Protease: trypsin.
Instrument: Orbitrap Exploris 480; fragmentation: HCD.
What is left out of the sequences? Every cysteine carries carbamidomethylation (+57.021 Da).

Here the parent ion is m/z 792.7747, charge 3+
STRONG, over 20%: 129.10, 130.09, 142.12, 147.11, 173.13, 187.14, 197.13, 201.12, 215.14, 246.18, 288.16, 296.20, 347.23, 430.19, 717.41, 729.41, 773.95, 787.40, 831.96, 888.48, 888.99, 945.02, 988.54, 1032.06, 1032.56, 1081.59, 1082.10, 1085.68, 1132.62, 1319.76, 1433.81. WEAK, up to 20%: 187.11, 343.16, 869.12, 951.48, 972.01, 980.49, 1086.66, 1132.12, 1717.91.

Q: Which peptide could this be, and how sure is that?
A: ITVSSINDINSFNLERIITVK
Probability: 99%
Alternatives: none

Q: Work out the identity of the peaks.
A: 147.11 = y1 | 246.18 = y2 | 347.23 = y3 | 1085.68 = y9 | 1319.76 = y11 | 1433.81 = y12 | 717.41 = y12(2+) | 773.95 = y13(2+) | 888.48 = y15(2+) | 945.02 = y16(2+) | 988.54 = y17(2+) | 1032.06 = y18(2+) | 1081.59 = y19(2+) | 1132.12 = y20(2+) | 215.14 = b2 | 129.10 = y1-H2O | 130.09 = y1-NH3 | 197.13 = b2-H2O | 296.20 = b3-H2O | 187.14 = a2 | 173.13 = int(TV-CO) | 187.11 = int(VS) | 201.12 = int(TV) | 288.16 = int(TVS) | 343.16 = int(IND) | 430.19 = int(SIND) | 888.99 = y15(2+)+i | 1032.56 = y18(2+)+i | 1082.10 = y19(2+)+i | 1132.62 = y20(2+)+i